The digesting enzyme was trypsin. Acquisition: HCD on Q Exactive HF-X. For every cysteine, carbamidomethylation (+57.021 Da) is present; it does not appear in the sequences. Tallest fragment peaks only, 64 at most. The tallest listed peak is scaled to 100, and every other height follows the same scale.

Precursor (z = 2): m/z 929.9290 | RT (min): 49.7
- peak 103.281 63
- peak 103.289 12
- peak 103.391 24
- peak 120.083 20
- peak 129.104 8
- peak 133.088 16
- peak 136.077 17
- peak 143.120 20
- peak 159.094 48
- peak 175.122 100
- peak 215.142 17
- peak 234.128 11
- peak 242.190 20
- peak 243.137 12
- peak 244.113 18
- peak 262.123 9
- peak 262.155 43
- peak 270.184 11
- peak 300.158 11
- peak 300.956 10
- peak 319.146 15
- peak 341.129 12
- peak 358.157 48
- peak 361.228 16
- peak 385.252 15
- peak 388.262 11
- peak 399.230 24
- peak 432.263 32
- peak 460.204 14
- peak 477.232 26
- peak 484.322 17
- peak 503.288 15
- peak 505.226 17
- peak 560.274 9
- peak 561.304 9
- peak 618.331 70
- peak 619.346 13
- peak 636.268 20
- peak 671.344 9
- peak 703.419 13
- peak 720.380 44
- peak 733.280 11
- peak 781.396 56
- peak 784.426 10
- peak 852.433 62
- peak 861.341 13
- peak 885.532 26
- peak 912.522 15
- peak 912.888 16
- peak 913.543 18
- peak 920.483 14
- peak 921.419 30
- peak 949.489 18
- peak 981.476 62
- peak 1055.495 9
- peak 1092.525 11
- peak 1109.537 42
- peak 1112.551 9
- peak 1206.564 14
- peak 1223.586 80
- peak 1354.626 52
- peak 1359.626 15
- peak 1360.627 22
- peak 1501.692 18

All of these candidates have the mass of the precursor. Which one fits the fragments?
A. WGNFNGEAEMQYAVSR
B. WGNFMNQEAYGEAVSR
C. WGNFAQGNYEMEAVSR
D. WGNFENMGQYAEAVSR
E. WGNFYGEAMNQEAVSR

Chosen: B (WGNFMNQEAYGEAVSR). Number of matched b and y ions: 7 for A, 15 for B, 8 for C, 8 for D and 8 for E.

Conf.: 99%
Annotated peaks:
imm(F) 120.083
imm(Y) 136.077
imm(W) 159.094
y1 175.122
int. NF-CO 234.128
b2 244.113
int. NF 262.123
y2 262.155
int. EAV 300.158
int. GNF 319.146
b3-NH3 341.129
b3 358.157
y3 361.228
y4 432.263
a4 477.232
b4 505.226
y5 561.304
y6 618.331
b5 636.268
b6-NH3 733.280
y7 781.396
y8 852.433
b7-NH3 861.341
precursor-NH3(2+) 921.419
y9 981.476
y10 1109.537
y11-NH3 1206.564
y11 1223.586
y12 1354.626
y13 1501.692